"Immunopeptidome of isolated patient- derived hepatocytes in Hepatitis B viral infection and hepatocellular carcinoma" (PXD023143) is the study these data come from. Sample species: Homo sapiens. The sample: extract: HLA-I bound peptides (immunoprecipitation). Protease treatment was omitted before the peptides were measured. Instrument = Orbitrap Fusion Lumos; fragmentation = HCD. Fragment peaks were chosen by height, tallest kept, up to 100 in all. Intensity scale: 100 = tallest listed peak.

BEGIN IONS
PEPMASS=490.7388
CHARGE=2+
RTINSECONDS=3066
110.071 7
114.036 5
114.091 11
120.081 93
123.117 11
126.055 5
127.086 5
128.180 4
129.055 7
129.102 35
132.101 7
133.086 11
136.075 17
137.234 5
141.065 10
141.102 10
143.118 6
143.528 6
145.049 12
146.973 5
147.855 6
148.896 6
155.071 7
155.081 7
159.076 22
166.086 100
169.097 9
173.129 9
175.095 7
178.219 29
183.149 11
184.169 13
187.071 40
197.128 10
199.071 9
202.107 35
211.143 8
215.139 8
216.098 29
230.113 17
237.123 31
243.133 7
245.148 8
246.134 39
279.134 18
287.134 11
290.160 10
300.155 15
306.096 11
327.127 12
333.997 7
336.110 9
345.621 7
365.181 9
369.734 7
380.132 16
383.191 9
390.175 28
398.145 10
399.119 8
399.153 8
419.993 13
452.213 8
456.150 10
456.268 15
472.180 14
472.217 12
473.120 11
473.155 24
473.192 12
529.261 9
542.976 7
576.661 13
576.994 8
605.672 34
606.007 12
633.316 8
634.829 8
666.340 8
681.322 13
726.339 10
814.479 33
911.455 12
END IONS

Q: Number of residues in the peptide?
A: It contains 9 residues.

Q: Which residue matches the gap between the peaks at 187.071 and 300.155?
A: The residue matching the gap of 113.084 is leucine or isoleucine (L/I), residue mass 113.084.

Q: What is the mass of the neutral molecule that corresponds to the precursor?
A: The value is 979.463 Da, the product of (m/z − 1.00728) and 2.

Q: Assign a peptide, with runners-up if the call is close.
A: GEITQSQAF - 99%

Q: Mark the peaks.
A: 166.086 is y1, 120.081 is imm(F), 187.071 is b2, 237.123 is y2, 159.076 is a2, 300.155 is b3, 681.322 is y6, 287.134 is SQA internal, 726.339 is b7-H2O, 529.261 is b5, 383.191 is b4-H2O, 365.181 is y3, 452.213 is y4